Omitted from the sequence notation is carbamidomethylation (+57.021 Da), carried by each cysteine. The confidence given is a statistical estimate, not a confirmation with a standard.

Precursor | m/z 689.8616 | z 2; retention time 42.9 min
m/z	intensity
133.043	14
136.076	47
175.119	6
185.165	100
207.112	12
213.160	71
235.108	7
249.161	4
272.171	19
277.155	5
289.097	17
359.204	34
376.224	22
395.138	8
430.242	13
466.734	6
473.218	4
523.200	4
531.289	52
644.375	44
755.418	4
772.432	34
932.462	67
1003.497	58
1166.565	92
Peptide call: VIYACQLTASPR (prob. 99%)
Molecular formula: C60H99N17O18S
Monoisotopic mass: 1377.7075 Da
Share of listed intensity explained: 99%
Bond coverage: 10 of 11
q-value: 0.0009
Order not fixed by the main ion series: V1-I2
Matched peaks: 133.043 Imm-C(cam) | 136.076 Imm-Y | 175.119 y1 | 185.165 a2 | 207.112 internal YA-CO | 213.160 b2 | 235.108 internal YA | 249.161 internal IY-CO | 272.171 y2 | 277.155 internal IY | 289.097 internal CQ | 359.204 y3 | 376.224 b3 | 395.138 internal YAC | 430.242 y4 | 466.734 y8 2+ | 473.218 internal ACQL | 523.200 internal YACQ | 531.289 y5 | 644.375 y6 | 772.432 y7 | 932.462 y8 | 1003.497 y9 | 1166.565 y10

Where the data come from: The proteins packaged in purified particles of medusavirus, a large DNA virus from hot spring water that infects Acanthamoeba, were identified. A single shotgun proteomics run of the purified virions was acquired. Recorded for this sample: organism: Medusavirus; material: purified virus particles; extract: whole virion proteins, tryptic digest; genome: AP018495. Protease used: trypsin. Tandem mass spectra were obtained on Q Exactive Plus.